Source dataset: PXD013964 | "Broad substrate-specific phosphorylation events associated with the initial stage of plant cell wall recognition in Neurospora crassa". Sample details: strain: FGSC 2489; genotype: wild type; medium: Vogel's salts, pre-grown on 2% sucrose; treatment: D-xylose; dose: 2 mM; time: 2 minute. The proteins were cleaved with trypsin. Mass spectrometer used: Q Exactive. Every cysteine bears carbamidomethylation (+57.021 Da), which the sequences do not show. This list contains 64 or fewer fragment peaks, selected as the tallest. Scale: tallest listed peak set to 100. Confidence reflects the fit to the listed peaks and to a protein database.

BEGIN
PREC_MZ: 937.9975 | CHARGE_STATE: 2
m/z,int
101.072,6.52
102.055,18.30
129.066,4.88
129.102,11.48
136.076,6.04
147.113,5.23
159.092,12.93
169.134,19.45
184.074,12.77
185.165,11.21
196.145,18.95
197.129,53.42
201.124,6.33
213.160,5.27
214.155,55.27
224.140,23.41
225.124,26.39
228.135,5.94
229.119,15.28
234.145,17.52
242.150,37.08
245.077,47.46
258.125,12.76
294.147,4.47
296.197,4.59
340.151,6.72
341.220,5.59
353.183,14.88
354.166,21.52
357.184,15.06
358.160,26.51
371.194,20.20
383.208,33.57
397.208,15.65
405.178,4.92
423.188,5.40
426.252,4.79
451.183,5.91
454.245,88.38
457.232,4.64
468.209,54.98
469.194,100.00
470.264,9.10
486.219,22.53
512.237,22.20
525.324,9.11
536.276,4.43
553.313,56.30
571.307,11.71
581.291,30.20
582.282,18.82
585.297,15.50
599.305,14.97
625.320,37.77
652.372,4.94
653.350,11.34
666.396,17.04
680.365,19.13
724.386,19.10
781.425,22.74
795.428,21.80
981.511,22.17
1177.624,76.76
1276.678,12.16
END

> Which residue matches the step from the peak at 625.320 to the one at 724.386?
A gap of 99.066 fits valine (V), residue mass 99.068.

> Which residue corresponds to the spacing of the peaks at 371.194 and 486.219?
The distance between the peaks is 115.025, which fits the residue mass of aspartate (D), 115.027.

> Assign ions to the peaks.
469.194,b4-NH3
454.245,int(PVWA)
1177.624,y10
553.313,int(PVWAV)
214.155,a2
468.209,b4-H2O
197.129,int(VP)
245.077,int(ED)
625.320,y5
242.150,b2
383.208,int(PVW)
581.291,b5-H2O
358.160,int(LED)
225.124,b2-NH3
224.140,b2-H2O
486.219,b4
512.237,y4
981.511,y8
795.428,b7
354.166,b3-NH3
371.194,b3
169.134,int(VP-CO)
680.365,b6-H2O
724.386,y6
582.282,b5-NH3
102.055,imm(E)
234.145,y2
666.396,int(PVWAVL)
397.208,y3
229.119,int(DL)
599.305,b5
353.183,b3-H2O
159.092,imm(W)
258.125,int(WA)
571.307,a5
129.102,y1-H2O
185.165,int(LV-CO)
340.151,int(LED-H2O)
101.072,a1
201.124,int(DL-CO)
136.076,imm(Y)
213.160,int(LV)
147.113,y1
457.232,int(EDLV)
296.197,int(VPV)

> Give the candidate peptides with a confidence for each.
QLEDLVPVWAVLDYSK
Match confidence: confident, 99%

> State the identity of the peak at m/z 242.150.
Ion: b2. m/z: 242.150. Corresponds to the first 2 residues (QL), charge 1+.

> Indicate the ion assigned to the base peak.
The peak at m/z 469.194 belongs to b4-NH3, i.e. the first 4 residues (QLED), charge 1+ after loss of ammonia.